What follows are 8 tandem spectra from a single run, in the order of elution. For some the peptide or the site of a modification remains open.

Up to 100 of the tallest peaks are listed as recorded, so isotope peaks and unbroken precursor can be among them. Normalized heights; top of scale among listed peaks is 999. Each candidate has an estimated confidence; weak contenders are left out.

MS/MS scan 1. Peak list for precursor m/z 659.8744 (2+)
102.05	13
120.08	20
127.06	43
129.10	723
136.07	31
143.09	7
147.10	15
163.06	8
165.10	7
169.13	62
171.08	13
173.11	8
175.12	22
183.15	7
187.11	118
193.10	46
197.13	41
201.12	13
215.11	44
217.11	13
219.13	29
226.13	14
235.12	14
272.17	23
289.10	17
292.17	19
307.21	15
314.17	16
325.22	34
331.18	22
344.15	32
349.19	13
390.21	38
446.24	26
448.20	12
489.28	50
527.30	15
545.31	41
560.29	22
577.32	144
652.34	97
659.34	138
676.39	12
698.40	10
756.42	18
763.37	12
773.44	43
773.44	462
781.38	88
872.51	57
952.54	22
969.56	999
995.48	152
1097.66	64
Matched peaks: y1 +R 175.12; y5 577.32; y6 +V 676.39; y7 +P 773.44; y8 +V 872.51; y9 +P 969.56; y10 +K 1097.66; b3 +GYK 349.19; b4 +P 446.24; b5 +V 545.31; y5-NH3 560.29; y7-NH3 756.42; y9-NH3 952.54; b3-H2O 331.18; b5-H2O 527.30; a2 193.10; int. PV 197.13; int. PH 235.12; int. YK 292.17; int. KPV 325.22
Putative peptide: GYKPVPVPHAPR picked at isotope +1
Confidence in the match: 99%
Next best: none close
Precursor neutral mass: 1317.734 Da (M+1 peak)
Residues the ladder does not order: G1-Y2, P8-P11

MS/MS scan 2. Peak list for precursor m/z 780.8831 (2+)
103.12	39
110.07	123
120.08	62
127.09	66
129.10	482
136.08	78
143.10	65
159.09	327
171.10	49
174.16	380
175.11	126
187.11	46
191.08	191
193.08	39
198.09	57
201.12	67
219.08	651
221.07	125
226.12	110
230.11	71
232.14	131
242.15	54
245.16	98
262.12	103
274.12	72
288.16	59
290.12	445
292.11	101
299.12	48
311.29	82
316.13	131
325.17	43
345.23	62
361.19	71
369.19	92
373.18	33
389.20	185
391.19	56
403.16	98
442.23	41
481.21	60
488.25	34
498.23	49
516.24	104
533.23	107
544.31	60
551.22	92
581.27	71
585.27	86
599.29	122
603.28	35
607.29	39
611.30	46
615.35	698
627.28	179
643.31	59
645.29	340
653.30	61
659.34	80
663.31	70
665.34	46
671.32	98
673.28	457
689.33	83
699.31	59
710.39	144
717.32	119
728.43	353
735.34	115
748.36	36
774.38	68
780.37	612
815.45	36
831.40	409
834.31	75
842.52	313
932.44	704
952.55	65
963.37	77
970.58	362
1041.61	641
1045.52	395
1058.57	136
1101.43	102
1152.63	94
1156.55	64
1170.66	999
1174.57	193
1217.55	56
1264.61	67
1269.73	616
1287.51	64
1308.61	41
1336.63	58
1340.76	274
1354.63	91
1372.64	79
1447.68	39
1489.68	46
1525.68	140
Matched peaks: y6 659.34; y7 +N[Deamidated] 774.38; y8 +G 831.40; y9 +T 932.44; y10 +I 1045.52; y11 +E 1174.57; y13 +SW 1447.68; b4 516.24; y11-H2O 1156.55; b3-H2O 369.19; b4-H2O 498.23; a4 488.25; imm. W 159.09
Putative peptide: ISWEITGN[Deamidated]DANALR
Confidence in the match: 90%
Next best: ISWEITGNDAN[Deamidated]ALR (10%)
These differ only in where the modification sits.
Precursor neutral mass: 1559.752 Da
Residues the ladder does not order: S2-W3, D9-R14

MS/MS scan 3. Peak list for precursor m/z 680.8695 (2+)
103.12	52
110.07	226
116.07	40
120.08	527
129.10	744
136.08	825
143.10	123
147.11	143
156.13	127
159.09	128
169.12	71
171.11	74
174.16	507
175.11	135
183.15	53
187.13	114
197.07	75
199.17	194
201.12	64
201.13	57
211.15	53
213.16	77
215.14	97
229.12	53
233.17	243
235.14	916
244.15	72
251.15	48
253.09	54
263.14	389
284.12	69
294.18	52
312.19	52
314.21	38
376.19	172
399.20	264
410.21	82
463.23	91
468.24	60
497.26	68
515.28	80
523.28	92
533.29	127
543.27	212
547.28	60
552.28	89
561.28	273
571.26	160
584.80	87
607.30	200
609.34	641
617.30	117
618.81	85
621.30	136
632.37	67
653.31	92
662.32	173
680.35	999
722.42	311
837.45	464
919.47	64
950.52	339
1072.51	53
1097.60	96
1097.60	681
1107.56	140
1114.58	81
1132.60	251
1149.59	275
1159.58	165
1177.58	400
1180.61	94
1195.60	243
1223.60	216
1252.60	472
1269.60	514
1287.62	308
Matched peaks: y1 +K 147.11; y3 +HD 399.20; y5 +PL 609.34; y6 +L 722.42; y7 +D 837.45; y8 +L 950.52; y9 +F 1097.60; b2 +YV 263.14; b3 +F 410.21; y1-H2O 129.10; b10-H2O 1195.60; a2 235.14; int. FLD 376.19; int. PLHD 463.23; imm. H 110.07; imm. F 120.08; imm. Y 136.08
Putative peptide: YVFLDLPLHDK picked at isotope +1
Confidence in the match: 99%
Next best: none close
Precursor neutral mass: 1359.724 Da (M+1 peak)
Residues the ladder does not order: Y1-V2, P7-L8, H9-D10

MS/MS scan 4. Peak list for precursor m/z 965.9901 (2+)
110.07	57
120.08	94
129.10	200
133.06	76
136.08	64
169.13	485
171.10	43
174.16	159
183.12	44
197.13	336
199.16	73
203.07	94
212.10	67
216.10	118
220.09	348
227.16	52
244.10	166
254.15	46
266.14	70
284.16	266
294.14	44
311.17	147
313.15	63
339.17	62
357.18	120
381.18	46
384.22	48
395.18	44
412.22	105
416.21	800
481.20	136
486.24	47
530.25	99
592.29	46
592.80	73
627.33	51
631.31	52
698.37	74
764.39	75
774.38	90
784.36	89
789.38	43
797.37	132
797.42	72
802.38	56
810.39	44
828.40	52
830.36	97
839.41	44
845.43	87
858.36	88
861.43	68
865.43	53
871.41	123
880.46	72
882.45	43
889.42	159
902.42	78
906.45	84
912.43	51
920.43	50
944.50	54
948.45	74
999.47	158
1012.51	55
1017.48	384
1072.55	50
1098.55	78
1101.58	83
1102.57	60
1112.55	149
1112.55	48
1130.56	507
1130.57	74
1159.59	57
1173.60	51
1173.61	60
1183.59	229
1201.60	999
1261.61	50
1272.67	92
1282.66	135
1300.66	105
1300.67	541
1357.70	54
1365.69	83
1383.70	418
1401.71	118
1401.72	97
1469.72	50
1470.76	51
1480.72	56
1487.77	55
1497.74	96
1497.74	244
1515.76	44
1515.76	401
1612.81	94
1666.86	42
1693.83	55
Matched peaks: y1 +N 133.06; y2 +S 220.09; y4 +PV 416.21; y5 +N 530.25; b3 +ENL 357.18; b7 889.42; b8 +Q 1017.48; b9 +L 1130.56; b10 +A 1201.60; b11 +V 1300.67; b12 +T 1401.72; b13 +N 1515.76; b14 +P 1612.81; y2-NH3 203.07; b3-H2O 339.17; b4-H2O 486.24; b7-H2O 871.41; b8-H2O 999.47; b9-H2O 1112.55; b10-H2O 1183.59; b10-H2O²⁺ 592.29; b11-H2O 1282.66; b12-H2O 1383.70; b13-H2O 1497.74; a2 216.10; a7 861.43; a9 1102.57; a10 1173.61; a11 1272.67; a13 1487.77; int. PV-CO 169.13; int. PV 197.13; int. NP 212.10; int. PVS 284.16; int. NPV 311.17; int. TNP 313.15; int. VTNP 412.22; imm. H 110.07; imm. F 120.08
Putative peptide: ENLFFTHQLAVTNPVSN
Confidence in the match: 99%
Next best: none close
Precursor neutral mass: 1929.966 Da
Cleavage: one end was not made by the enzyme
Residues the ladder does not order: E1-L3, F4-H7

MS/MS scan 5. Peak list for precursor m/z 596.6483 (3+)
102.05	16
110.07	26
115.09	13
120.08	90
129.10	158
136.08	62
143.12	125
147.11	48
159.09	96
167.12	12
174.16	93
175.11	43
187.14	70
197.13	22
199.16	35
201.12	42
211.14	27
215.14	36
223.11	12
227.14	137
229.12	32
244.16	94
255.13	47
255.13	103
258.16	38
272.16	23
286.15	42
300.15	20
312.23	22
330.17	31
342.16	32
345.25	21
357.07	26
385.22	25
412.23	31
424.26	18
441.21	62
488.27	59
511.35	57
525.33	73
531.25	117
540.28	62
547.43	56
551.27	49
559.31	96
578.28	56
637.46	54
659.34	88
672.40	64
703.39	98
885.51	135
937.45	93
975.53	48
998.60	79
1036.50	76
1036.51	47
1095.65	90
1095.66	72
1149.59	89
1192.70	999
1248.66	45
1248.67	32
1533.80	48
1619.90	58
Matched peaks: y5 531.25; y6 +K 659.34; y8 +YD 937.45; y9 +V 1036.50; y10 +I 1149.59; y11 +V 1248.66; y13 +WV 1533.80; b2 +[Delta:H(2)C(2)]-VE 255.13; b3 +W 441.21; b4 +V 540.28; a2 227.14; int. VVI 312.23; int. WVV 385.22; imm. E 102.05; imm. Y 136.08; imm. W 159.09
Putative peptide: [Delta:H(2)C(2)]-VEWVVIVYDKPGSDR
Confidence in the match: 85%
Next best: another sequence or form (15%)
Precursor neutral mass: 1786.923 Da
Residues the ladder does not order: V1-E2, Y8-D9, P11-R15

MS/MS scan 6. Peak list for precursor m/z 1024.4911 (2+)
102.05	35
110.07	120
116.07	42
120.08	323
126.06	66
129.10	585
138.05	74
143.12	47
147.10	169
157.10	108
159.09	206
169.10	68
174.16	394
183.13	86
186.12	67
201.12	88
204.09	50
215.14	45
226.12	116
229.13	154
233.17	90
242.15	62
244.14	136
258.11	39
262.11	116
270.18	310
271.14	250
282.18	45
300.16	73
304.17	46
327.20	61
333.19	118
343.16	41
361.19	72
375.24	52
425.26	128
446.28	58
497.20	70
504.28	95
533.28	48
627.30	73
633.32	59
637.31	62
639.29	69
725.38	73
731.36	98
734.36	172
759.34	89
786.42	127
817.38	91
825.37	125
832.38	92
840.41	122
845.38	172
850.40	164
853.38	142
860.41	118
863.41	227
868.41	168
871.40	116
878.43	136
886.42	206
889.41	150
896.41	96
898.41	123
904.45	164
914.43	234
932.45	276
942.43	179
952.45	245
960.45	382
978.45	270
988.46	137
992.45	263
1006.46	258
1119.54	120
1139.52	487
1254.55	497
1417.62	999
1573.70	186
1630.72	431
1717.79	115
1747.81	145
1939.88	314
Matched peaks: y3 +SLR 375.24; y4 +E 504.28; y5 +E 633.32; y6 +T 734.36; y7 +E 863.41; y8 +E 992.45; y9 +F 1139.52; y10 +D 1254.55; y11 +Y 1417.62; y13 +GV 1573.70; y14 +G 1630.72; y15²⁺ +F 889.41; b2 +GV 157.10; b3 +L 270.18; a2 129.10; imm. F 120.08
Putative peptide: GVLFGGVYDFEETEESLR picked at isotope +1
Confidence in the match: 99%
Next best: none close
Precursor neutral mass: 2046.968 Da (M+1 peak)
Residues the ladder does not order: G1-V2, G6-V7, S16-R18

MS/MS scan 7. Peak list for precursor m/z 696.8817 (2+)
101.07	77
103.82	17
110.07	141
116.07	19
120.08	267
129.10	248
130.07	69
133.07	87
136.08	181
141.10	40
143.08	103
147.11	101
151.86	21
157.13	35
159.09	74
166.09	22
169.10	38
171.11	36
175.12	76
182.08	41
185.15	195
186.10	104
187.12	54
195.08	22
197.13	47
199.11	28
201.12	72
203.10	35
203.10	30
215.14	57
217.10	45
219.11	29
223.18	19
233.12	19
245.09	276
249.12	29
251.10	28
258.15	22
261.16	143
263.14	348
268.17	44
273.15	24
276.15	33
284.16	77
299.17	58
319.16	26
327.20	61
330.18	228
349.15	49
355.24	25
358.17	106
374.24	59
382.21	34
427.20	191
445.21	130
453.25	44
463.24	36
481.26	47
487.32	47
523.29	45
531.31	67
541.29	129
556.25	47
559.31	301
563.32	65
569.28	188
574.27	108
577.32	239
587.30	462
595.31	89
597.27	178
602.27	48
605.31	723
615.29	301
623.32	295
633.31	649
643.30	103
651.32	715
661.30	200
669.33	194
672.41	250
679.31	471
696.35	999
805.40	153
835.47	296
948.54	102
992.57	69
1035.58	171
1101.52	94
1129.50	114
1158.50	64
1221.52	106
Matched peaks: y1 +K 147.11; y2 +N 261.16; y3 +L 374.24; y4 +L 487.32; y6 +GQ 672.41; y7 +Y 835.47; y8 +L 948.54; y9 +S 1035.58; b2 +N[Ammonia-loss]F 245.09; b3 +L 358.17; b4 +S 445.21; y1-H2O 129.10; b4-H2O 427.20; a2 217.10; a3 330.18; int. GQL 299.17; int. YGQ 349.15; imm. Q 101.07; imm. F 120.08; imm. Y 136.08
Putative peptide: N[Ammonia-loss]FLSLYGQLLNK
Confidence in the match: 75%
Next best: another sequence or form (25%)
Precursor neutral mass: 1391.749 Da

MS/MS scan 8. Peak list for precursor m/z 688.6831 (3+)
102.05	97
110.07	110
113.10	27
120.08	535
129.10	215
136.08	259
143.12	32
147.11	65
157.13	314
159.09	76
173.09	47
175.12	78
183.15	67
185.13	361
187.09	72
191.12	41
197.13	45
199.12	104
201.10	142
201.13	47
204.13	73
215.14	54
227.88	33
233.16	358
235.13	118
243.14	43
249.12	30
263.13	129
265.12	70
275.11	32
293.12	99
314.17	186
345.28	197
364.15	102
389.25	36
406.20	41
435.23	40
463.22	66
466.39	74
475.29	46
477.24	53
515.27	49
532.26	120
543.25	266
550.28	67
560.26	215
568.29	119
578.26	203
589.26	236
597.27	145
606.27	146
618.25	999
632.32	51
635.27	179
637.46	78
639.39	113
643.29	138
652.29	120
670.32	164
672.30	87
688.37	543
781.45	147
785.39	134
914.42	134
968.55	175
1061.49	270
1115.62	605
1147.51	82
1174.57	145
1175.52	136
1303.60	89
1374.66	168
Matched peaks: y1 +K 147.11; y2 +G 204.13; y4 +SD 406.20; y5 +H 543.25; y6 +E 672.30; y7 +L 785.39; y8 +E 914.42; y9 +F 1061.49; y10 +L 1174.57; y11 +E 1303.60; y12 +A 1374.66; b3 +LAE 314.17; b4 +Y 477.24; y5-H2O²⁺ 263.13; y11-H2O²⁺ 643.29; a2 157.13; int. AEY 364.15; int. AEYV 463.22; imm. E 102.05; imm. H 110.07; imm. F 120.08; imm. Y 136.08
Putative peptide: LAEYVLAELFELEHSDGK picked at isotope +1
Confidence in the match: 99%
Next best: none close
Precursor neutral mass: 2063.027 Da (M+1 peak)
Residues the ladder does not order: L1-E3, V5-L6, S15-D16

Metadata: Enzyme used for proteolysis: trypsin.